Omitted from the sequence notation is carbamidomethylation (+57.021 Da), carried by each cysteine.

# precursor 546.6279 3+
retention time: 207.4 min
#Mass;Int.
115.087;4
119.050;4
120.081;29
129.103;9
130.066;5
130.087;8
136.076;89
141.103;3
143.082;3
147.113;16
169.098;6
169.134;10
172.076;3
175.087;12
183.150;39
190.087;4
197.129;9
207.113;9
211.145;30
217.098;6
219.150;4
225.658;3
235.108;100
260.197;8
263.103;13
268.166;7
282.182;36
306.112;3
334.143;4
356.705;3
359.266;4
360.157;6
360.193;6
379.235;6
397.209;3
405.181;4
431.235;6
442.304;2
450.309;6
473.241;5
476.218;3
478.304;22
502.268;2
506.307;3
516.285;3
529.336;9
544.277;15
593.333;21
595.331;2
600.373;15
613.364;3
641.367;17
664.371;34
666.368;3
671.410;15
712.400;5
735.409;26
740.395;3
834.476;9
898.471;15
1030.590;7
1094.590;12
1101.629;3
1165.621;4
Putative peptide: DFPIAPVYAASM(+15.99)VLK [very high]
Modifications: oxidation on M12; Formula: C77H120N16O21S; Calculated monoisotopic mass: 1636.8535 Da; Precursor error: +5.1 ppm; Bond coverage: 12 of 14; Protein match: Acetyl-CoA acetyltransferase, mitochondrial (ACAT1, P24752); Taxon: Homo sapiens; Measured neutral mass: 1636.862 Da; Order not fixed by the main ion series: D1-F2, P6-V7
Annotation:
115.087 int. AA-CO
120.081 F immonium
129.103 y1-H2O
130.087 y1-NH3
136.076 Y immonium
141.103 int. AP-CO
143.082 int. AA
147.113 y1
169.098 int. AP
169.134 int. PV-CO
183.150 int. PI-CO
197.129 int. PV
211.145 int. PI
235.108 a2
260.197 y2
263.103 b2
268.166 int. APV
282.182 int. PIA
306.112 int. ASM(+15.99)
334.143 int. SM(+15.99)V
359.266 y3
360.157 b3
360.193 int. PVY
379.235 int. PIAP
405.181 int. ASM(+15.99)V
442.304 y4-CH4SO
473.241 b4
478.304 int. PIAPV
502.268 int. PVYAA
506.307 y4
516.285 a5
529.336 y5-CH4SO
544.277 b5
593.333 y5
600.373 y6-CH4SO
641.367 int. PIAPVY
664.371 y6
671.410 y7-CH4SO
712.400 a7
735.409 y7
740.395 b7
834.476 y8-CH4SO
898.471 y8
1030.590 y10-CH4SO
1094.590 y10
1101.629 y11-CH4SO
1165.621 y11

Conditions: The biological material was derived from Homo sapiens. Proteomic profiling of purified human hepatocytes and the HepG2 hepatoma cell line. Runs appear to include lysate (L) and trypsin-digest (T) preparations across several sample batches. The sample: method: Q Exactive, LC-MS/MS. The peptide ions were fragmented by HCD.